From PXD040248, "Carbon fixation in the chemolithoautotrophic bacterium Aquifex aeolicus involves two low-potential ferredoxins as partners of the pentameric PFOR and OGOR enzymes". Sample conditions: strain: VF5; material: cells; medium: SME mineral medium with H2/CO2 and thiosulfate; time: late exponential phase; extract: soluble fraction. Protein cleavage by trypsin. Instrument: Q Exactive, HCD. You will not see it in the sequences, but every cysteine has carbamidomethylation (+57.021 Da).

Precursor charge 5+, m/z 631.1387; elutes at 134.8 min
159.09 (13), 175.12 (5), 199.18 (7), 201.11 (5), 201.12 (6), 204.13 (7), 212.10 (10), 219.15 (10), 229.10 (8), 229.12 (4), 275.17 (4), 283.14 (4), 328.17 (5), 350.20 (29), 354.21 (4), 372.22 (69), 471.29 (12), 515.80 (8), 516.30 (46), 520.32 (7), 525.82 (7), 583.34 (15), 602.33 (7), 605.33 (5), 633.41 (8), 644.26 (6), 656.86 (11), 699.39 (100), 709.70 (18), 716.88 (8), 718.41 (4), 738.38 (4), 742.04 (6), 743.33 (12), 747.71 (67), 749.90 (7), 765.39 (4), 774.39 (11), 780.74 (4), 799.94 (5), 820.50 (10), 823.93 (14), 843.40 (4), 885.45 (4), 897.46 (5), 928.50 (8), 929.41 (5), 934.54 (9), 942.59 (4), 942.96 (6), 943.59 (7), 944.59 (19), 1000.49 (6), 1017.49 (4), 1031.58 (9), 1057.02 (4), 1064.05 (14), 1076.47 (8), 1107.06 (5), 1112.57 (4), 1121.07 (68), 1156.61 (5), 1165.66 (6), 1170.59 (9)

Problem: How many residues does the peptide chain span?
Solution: 27 residues in total.

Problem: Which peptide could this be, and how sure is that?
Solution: KIDDRPVIIDFWVDREENVLPMVPAGK (prob. 99%)

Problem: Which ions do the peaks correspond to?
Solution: y2 +GK at 204.13; y3 +A at 275.17; y4 +P at 372.22; y5 +V at 471.29; y6 +M at 602.33; y7 +P at 699.39; y7^2 at 350.20; b9^2 at 525.82; b10 +D at 1165.66; b10^2 at 583.34; b11^2 +F at 656.86; b12^2 +W at 749.90; b17^2 at 1064.05; b17^3 at 709.70; b18^2 +N at 1121.07; b18^3 at 747.71; b19^2 +V at 1170.59; b19^3 at 780.74; y4-H2O at 354.21; internal PM-CO at 201.11; internal ID-CO at 201.12; internal PM at 229.10; internal ID at 229.12; internal PMV at 328.17; imm. W at 159.09

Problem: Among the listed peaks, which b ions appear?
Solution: b9, b10, b11, b12, b17, b18 and b19.